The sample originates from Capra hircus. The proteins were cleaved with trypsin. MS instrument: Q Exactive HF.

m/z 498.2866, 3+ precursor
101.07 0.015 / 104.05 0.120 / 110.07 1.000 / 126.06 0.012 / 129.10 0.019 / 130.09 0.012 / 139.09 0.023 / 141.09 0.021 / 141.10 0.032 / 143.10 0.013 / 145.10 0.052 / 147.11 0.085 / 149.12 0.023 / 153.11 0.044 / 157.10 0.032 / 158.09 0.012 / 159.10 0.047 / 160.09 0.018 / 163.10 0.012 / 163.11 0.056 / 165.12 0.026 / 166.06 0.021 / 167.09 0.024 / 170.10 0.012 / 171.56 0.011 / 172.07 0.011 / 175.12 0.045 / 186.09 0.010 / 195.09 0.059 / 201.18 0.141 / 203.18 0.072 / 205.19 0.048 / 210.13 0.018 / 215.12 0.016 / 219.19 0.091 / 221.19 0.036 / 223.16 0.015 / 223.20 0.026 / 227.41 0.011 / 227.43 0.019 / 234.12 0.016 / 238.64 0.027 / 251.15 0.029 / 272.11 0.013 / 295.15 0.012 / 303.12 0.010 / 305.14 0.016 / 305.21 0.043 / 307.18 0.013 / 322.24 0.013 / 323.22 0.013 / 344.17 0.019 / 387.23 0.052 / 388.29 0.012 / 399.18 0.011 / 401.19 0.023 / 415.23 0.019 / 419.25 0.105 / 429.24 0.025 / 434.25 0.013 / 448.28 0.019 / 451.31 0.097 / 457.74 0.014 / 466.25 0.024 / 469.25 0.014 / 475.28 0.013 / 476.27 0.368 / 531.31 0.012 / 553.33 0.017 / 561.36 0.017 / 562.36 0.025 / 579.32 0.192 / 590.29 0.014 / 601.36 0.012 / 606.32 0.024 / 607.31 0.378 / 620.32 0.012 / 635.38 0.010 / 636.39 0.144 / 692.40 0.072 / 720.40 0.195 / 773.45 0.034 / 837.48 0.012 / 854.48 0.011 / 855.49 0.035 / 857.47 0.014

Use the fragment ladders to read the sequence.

Charge 3+ and m/z 498.2866 put the neutral mass of the precursor at 1491.838 Da.

y ladder (C-terminus first), start = water + proton (19.018):
y1 451.31: +432.29 = K(+304.21)
y3 636.39: +185.08 = perhaps A + N, or G + Q (order unknown)
y4 773.45: +137.06 = H
From the last y ion up to MH+: 719.40 = residues not identified by this step

b ladder, starting at 1.007 for a proton, read from the N-terminus:
b1 419.25: +418.24 = N with the terminal +304.21
b2 476.27: +57.02 = G
b3 607.31: +131.04 = M
b4 720.40: +113.09 = L/I

So far the sequence reads [+304.2054]-NGMLH<185.08>K[+304.2054], with masses in place of the unread parts. Each L may be isoleucine.

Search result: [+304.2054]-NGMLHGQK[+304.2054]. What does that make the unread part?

The gap of 185.08 is GQ, calculated 185.080.
The whole peptide comes to 1491.844 Da, against 1491.838 measured.

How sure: 99%
Peak annotations: y1 +K[+304.2054] at 451.31, y3 +GQ at 636.39, y4 +H at 773.45, y4(2+) at 387.23, b1 +[+304.2054]-N at 419.25, b2 +G at 476.27, b3 +M at 607.31, b4 +L at 720.40, b5(2+) +H at 429.24, b6(2+) +G at 457.74, y2-H2O at 561.36, b3-NH3 at 590.29, a2 at 448.28, a3 at 579.32, a4 at 692.40, internal HG-CO at 167.09, internal GQ at 186.09, internal HG at 195.09, internal LH-CO at 223.16, internal LH at 251.15, Q immonium at 101.07, M immonium at 104.05, H immonium at 110.07, whole tag at 305.21